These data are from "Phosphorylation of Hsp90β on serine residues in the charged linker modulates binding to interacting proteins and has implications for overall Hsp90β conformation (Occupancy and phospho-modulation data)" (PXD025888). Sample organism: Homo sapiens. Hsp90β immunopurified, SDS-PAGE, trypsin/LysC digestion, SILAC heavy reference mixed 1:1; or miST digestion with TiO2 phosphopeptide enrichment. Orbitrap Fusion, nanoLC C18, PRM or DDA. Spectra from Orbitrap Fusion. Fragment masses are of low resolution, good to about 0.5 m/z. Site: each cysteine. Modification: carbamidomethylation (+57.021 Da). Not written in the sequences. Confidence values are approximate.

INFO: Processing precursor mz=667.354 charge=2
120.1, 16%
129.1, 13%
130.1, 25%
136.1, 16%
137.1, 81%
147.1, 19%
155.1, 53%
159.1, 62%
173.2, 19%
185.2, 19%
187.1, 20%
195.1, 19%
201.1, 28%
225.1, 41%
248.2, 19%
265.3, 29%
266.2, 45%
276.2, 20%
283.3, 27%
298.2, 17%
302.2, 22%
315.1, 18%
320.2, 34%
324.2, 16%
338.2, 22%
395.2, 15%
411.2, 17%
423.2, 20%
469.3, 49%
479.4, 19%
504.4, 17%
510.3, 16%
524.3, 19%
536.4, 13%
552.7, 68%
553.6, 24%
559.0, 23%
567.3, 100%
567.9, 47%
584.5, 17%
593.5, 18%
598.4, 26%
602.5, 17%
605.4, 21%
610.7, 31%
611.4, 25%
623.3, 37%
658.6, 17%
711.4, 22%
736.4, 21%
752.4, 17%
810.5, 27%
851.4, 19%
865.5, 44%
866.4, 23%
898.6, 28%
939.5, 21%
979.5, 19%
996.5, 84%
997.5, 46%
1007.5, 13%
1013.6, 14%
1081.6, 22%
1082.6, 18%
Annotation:
mz,ion
155.1,y1+
283.3,y2+
469.3,y3+
598.4,y4+
711.4,y5+
810.5,y6+
939.5,y7+
996.5,y8+
567.3,y9++
610.7,y10++
201.1,b2+
338.2,b3+
395.2,b4+
524.3,b5+
623.3,b6+
736.4,b7+
865.5,b8+
137.1,y1-H2O+
265.3,y2-H2O+
266.2,y2-NH3+
979.5,y8-NH3+
320.2,b3-H2O+
605.4,b6-H2O+
173.2,a2+
658.6,precursor-H2O++
159.1,imm(W)
866.4,b8+ M+1
997.5,y8+ M+1
Suggested sequence: ISHGEVLEWQK[Label:13C(6)15N(2)]
Confidence: secure
Matched intensity: 57%
From protein: Serrate RNA effector molecule homolog (SRRT, Q9BXP5)
Protein positions: 654-664
Protein's organism: Homo sapiens
Observed mass: 1332.693 Da
Order taken from the database: none